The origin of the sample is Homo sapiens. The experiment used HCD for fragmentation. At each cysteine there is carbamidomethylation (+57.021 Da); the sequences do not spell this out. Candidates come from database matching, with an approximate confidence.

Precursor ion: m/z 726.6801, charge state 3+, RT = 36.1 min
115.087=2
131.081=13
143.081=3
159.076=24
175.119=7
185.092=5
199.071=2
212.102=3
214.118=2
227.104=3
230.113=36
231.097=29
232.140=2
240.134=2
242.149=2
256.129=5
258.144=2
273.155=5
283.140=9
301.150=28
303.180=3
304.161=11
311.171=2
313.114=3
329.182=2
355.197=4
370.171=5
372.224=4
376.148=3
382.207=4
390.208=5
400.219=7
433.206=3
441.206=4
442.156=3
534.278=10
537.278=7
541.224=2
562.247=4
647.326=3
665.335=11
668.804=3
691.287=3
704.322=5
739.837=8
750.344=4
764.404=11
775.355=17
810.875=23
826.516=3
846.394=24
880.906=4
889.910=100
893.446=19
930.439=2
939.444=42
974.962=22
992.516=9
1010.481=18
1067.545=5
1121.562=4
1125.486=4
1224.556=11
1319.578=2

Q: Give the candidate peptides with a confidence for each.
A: SAAAVSAAAAAATRSTEEEEER 0.99

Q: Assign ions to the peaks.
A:
mz,ion
115.087,int AA-CO
131.081,a(2)
143.081,int AA
159.076,b(2)
175.119,y(1)
212.102,b(3)-H2O
214.118,int AAA
230.113,b(3)
231.097,int TE
240.134,int AVS-H2O
242.149,int AAV
258.144,int AVS
273.155,a(4)
283.140,b(4)-H2O
301.150,b(4)
304.161,y(2)
329.182,int AAVS
372.224,a(5)
382.207,b(5)-H2O
400.219,b(5)
433.206,y(3)
562.247,y(4)
668.804,y(11)^2
691.287,y(5)
704.322,y(12)^2
739.837,y(13)^2
775.355,y(14)^2
810.875,y(15)^2
846.394,y(16)^2
880.906,y(17)-H2O^2
889.910,y(17)^2
930.439,y(18)-H2O^2
939.444,y(18)^2
974.962,y(19)^2
1010.481,y(20)^2
1319.578,y(11)-NH3

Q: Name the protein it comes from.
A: Carnosine N-methyltransferase (CARNMT1, Q8N4J0), residues 39 to 60.

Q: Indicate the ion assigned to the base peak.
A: m/z 889.910 = y(17)^2; the last 17 residues (SAAAAAATRSTEEEEER), charge 2+.

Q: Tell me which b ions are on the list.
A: b2, b3, b4 and b5.